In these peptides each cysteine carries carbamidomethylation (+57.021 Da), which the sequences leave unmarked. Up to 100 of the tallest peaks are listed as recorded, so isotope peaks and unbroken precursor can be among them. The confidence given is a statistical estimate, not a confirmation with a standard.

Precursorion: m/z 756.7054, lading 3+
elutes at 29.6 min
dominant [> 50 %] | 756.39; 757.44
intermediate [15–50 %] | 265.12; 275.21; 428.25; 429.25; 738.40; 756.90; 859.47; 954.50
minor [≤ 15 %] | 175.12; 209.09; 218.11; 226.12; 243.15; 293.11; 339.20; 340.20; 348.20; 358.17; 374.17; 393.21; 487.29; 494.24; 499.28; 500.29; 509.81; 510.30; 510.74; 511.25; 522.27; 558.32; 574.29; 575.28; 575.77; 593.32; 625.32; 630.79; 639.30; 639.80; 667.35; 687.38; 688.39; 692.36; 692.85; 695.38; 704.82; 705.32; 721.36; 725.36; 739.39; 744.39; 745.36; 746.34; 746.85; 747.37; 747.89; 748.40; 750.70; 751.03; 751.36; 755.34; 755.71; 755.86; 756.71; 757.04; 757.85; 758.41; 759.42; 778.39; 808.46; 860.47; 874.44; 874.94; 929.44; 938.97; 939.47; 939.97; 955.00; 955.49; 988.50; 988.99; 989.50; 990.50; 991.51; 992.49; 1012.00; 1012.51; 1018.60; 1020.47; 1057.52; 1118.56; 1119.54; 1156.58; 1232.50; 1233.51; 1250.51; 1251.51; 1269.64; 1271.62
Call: EYVEENEKNDPLIHAPDKK (strong)
Mods: none
Precursor mass error: -5.6 ppm
Protein: Guanine nucleotide-binding protein subunit gamma (100119367, A0A7M7G6J0)
Order taken from the database: E1-Y2, E5-D10, P11-L12, P16-D17
Fragment matches: y2 at 275.21; y4 at 487.29; y5 at 558.32; y6 at 695.38; y6^2+ at 348.20; y7 at 808.46; y9 at 1018.60; y9^2+ at 509.81; y15^2+ at 874.44; y16^2+ at 938.97; y17^2+ at 988.50; b2 at 293.11; b10 at 1250.51; y13-NH3^2+ at 744.39; b3-H2O at 374.17; b10-H2O at 1232.50; a2 at 265.12; precursor-H2O^3+ at 750.70; precursor^3+ at 756.71; int(KND) at 358.17; precursor-H2O^3+ 13C at 751.03; precursor-H2O^3+ 13C2 at 751.36; precursor^3+ 13C at 757.04; y15^2+ 13C at 874.94; y16^2+ 13C at 939.47; y17^2+ 13C at 988.99; b10-H2O 13C at 1233.51; b10 13C at 1251.51
Looks chimeric with: RAEHVGQQNEQMTAIAQEAR (3+), giving y1 at 175.12; b4 at 494.24; y5 at 574.29; b5 at 593.32; y6 at 687.38; y7 at 758.41; b7 at 778.39; y9 at 990.50; y10 at 1118.56

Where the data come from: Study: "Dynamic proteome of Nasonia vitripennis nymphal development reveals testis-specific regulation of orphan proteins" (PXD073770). The sample comes from Nasonia vitripennis. Cleaved with trypsin. Run on Q Exactive HF.